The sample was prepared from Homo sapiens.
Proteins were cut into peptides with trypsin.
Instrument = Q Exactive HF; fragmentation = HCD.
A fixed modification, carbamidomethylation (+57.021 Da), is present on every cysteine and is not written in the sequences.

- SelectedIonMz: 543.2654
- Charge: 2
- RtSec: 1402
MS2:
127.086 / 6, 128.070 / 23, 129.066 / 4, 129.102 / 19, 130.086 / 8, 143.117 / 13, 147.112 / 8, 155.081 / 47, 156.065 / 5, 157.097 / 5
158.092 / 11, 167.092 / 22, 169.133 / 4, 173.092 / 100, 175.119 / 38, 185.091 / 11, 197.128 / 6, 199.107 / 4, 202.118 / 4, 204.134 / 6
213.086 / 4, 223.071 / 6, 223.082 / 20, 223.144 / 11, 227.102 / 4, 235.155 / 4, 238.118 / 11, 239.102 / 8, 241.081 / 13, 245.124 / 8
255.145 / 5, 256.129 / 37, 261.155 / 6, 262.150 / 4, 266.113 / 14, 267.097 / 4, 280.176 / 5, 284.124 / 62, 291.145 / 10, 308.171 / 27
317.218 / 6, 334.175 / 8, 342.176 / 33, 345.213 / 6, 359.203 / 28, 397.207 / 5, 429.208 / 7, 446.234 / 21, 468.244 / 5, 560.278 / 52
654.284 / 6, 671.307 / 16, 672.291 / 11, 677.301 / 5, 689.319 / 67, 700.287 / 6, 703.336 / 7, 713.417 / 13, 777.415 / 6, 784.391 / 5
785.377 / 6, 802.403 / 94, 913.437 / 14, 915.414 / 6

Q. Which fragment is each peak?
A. a(1) at 128.070 | b(1) at 156.065 | int(SP-CO) at 157.097 | y(1)-NH3 at 158.092 | y(1) at 175.119 | int(SP) at 185.091 | y(2)-NH3 at 245.124 | a(2) at 256.129 | y(2) at 262.150 | b(2)-H2O at 266.113 | b(2)-NH3 at 267.097 | b(2) at 284.124 | y(3)-NH3 at 342.176 | y(3) at 359.203 | b(3) at 397.207 | y(4)-NH3 at 429.208 | y(4) at 446.234 | y(5) at 560.278 | y(6)-H2O at 671.307 | y(6)-NH3 at 672.291 | y(6) at 689.319 | y(7)-H2O at 784.391 | y(7)-NH3 at 785.377 | y(7) at 802.403 | y(8)-NH3 at 913.437

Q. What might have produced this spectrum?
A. {"[+26.0157]-EQLENSPSR": "90%"}

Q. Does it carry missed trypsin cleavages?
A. None present.

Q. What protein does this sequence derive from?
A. Cyclin-T1 (CCNT1, O60563), residues 17 to 25.